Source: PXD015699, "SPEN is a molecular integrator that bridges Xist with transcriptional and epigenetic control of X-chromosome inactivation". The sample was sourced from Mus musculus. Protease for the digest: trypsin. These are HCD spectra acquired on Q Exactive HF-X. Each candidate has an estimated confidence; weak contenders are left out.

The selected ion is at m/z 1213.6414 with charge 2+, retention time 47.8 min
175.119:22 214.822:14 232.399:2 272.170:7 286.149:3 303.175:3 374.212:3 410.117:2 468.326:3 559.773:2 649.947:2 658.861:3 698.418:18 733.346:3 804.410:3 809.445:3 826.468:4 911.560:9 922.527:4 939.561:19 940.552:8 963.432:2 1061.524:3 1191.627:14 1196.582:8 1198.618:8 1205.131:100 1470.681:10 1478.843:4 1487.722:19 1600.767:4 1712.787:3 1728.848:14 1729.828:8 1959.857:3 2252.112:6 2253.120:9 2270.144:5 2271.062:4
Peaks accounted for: 175.119 [y1], 303.175 [y2], 374.212 [y3], 733.346 [y7], 804.410 [y8], 1061.524 [y11], 1487.722 [y15], 1600.767 [y16], 1728.848 [y17], 2270.144 [y22], 468.326 [b4], 698.418 [b6], 826.468 [b7], 939.561 [b8], 1478.843 [b13], 2252.112 [b22], 286.149 [y2-17], 1470.681 [y15-17], 2253.120 [y22-17], 809.445 [b7-17], 922.527 [b8-17], 911.560 [a8], 1205.131 [p-17(2+)]
ID: RVLVTEQIPSQNLGSASSGQAQR [very strong, 99%]
Modified residues: none; Molecular formula: C100H172N34O36; From protein: Aurora kinase A (Aurka, P97477); Position in protein: 23-45; Organism: Mus musculus; Measured neutral mass: 2425.268 Da